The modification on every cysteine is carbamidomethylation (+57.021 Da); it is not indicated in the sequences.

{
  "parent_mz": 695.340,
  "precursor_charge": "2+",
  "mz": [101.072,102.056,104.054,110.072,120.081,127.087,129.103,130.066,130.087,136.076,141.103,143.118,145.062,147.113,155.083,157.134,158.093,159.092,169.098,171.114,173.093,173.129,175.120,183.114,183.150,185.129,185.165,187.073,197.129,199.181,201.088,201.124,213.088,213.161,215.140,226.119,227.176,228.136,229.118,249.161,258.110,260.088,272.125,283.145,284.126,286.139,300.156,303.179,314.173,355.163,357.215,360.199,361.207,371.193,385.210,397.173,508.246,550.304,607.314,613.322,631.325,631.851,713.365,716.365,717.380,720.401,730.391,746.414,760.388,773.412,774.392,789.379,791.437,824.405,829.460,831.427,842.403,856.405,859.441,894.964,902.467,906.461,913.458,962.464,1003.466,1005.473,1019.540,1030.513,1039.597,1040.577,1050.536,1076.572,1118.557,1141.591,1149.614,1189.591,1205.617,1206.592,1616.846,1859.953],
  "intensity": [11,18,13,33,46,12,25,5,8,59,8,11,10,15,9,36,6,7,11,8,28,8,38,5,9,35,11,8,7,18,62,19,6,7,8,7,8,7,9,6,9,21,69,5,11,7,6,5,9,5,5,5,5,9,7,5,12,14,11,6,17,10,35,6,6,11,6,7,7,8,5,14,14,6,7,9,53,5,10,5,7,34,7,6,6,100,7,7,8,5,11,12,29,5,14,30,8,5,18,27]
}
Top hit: AEALYEYFVER (firm, 99%)
Molecular formula: C65H92N14O20
Matched intensity: 42%
Bonds covered: 7 of 10
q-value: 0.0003
Fragment assignments:
y_1	175.120
y_4	550.304
y_5	713.365
y_6	842.403
y_7	1005.473
y_8	1118.557
y_9	1189.591
b_2	201.088
b_3	272.125
b_4	385.210
y_1-NH3	158.093
y_6-H2O	824.405
a_2	173.093
a_4	357.215
int(EAL)	314.173
imm E	102.056
imm F	120.081
imm Y	136.076

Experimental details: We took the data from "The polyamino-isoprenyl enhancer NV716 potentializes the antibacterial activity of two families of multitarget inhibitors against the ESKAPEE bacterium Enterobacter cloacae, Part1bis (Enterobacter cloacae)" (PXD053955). Source species: Enterobacter cloacae. Recorded for this sample: strain: ATCC 23355; material: cell lysate; extract: streptavidin enrichment of click-labelled proteins. The proteins had been digested by trypsin. MS/MS acquired on Q Exactive Plus. Note that fragments of known charge are reported as if singly charged.